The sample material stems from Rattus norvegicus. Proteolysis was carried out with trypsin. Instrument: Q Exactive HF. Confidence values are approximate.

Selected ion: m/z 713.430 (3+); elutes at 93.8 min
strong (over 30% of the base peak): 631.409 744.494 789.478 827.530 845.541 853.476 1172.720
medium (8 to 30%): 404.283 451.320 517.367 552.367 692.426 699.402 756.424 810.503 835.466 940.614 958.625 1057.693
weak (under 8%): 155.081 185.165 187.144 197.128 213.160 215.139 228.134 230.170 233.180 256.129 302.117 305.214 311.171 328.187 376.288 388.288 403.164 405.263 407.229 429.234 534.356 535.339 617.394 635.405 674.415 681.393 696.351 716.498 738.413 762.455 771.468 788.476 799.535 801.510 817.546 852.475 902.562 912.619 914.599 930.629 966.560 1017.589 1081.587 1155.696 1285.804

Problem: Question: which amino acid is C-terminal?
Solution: K, that is, lysine.

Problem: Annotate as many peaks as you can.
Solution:
m/z 451.320: y1 +K(+304.21)
m/z 552.367: y2 +T
m/z 699.402: y3 +M(+15.99)
m/z 756.424: y4 +G
m/z 853.476: y5 +P
m/z 966.560: y6 +L
m/z 1081.587: y7 +D
m/z 404.283: b1 +(+304.21)-V
m/z 517.367: b2 +L
m/z 631.409: b3 +N
m/z 744.494: b4 +L
m/z 845.541: b5 +T
m/z 958.625: b6 +L
m/z 1057.693: b7 +V
m/z 1172.720: b8 +D
m/z 1285.804: b9 +L
m/z 534.356: y2-H2O
m/z 535.339: y2-NH3
m/z 635.405: y3-CH4SO
m/z 681.393: y3-H2O
m/z 692.426: y4-CH4SO
m/z 738.413: y4-H2O
m/z 789.478: y5-CH4SO
m/z 835.466: y5-H2O
m/z 902.562: y6-CH4SO
m/z 1017.589: y7-CH4SO
m/z 827.530: b5-H2O
m/z 940.614: b6-H2O
m/z 1155.696: b8-NH3
m/z 376.288: a1
m/z 716.498: a4
m/z 817.546: a5
m/z 930.629: a6
m/z 155.081: internal PG
m/z 185.165: internal LV-CO
m/z 187.144: internal LT-CO
m/z 197.128: internal LT-H2O
m/z 213.160: internal LV
m/z 215.139: internal LT
m/z 228.134: internal LN
m/z 302.117: internal PGM(+15.99)
m/z 328.187: internal LVD
m/z 403.164: internal PGM(+15.99)T
m/z 429.234: internal TLVD
m/z 305.214: cleaved tag

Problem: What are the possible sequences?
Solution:
  (+304.21)-VLNLTLVDLPGM(+15.99)TK(+304.21): 99%